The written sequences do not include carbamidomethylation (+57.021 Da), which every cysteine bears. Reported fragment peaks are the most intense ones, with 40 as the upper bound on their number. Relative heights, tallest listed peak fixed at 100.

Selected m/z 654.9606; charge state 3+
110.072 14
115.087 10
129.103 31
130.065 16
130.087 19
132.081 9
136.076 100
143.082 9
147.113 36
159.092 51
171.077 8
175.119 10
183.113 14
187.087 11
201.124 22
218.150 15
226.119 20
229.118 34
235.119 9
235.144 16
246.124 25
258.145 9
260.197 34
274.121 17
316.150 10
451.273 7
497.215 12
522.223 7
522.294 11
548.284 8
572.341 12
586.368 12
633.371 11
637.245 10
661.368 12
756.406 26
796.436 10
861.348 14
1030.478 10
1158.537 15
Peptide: IDSWSTDGANCPHFDLK
Certainty: almost certain, 99%
Other candidates: none in contention
Calculated mass: 1961.8578 Da; Intensity explained: 45%; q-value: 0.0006; Organism: Spodoptera frugiperda; Neutral mass: 1961.860 Da; Residues the ladder does not order: I1-D2, W4-D7, G8-A9, N10-C11, P12-H13, F14-D15
Fragment ions:
mz,ion
110.072,imm. H
129.103,y1-H2O
130.087,y1-NH3
147.113,y1
159.092,imm. W
201.124,a2
229.118,b2
260.197,y2
316.150,b3
497.215,internal PHFD
522.294,y4
756.406,y6
1030.478,y8
1158.537,y10

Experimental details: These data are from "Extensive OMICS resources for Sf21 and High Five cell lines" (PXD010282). Species listed for the study: Spodoptera frugiperda and Trichoplusia ni. The sample: strain: Sf21; material: cells; extract: tryptic peptides, high pH reversed-phase prefractionated; method: MaxQuant Andromeda peak list, HCD FTMS. Cleaved with trypsin. Multiply charged fragments may be listed at their singly charged m/z, since the data were charge-deconvoluted.